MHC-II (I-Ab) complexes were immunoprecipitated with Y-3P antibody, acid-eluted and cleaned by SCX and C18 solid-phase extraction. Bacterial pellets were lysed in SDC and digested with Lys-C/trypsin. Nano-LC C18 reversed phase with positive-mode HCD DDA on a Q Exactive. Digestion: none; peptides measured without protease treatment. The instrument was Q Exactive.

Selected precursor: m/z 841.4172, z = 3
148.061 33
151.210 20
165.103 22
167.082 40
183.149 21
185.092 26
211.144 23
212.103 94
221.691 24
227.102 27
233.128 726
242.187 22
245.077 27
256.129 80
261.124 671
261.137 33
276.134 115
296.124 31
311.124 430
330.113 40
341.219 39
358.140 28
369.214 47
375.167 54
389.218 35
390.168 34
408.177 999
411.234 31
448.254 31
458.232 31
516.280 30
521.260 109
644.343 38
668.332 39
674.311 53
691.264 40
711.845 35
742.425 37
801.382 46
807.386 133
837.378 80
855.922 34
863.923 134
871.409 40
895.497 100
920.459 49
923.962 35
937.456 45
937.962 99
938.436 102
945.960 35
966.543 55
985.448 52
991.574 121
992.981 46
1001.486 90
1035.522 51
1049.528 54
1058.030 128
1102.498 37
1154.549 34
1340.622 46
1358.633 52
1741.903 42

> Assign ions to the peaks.
y1 at 148.061; internal PS-H2O at 167.082; internal LP-CO at 183.149; internal PS at 185.092; internal LP at 211.144; internal PN at 212.103; internal EP at 227.102; a2 at 233.128; internal PSA at 256.129; b2 at 261.124; internal FQ at 276.134; y2 at 311.124; b3-NH3 at 358.140; internal PSAI at 369.214; b3 at 375.167; internal IFQ at 389.218; y3-H2O at 390.168; y3 at 408.177; internal PSAIF at 516.280; y4 at 521.260; internal PSAIFQ at 644.343; b6-H2O at 668.332; b7 at 801.382; b14++ at 807.386; b15++ at 863.923; b16++ at 937.456; b16++ iso1 at 937.962; b8 at 938.436; b17-NH3++ at 992.981; b17++ at 1001.486; y9-H2O at 1049.528; b18++ at 1058.030; b11-H2O at 1340.622; b11 at 1358.633

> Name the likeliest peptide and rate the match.
YPNPTLDHYKEPSAIFQLPYE, probability 99%

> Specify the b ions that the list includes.
b2, b3, b7, b8, b11, b14, b15, b16, b17 and b18.

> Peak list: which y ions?
y1, y2, y3 and y4.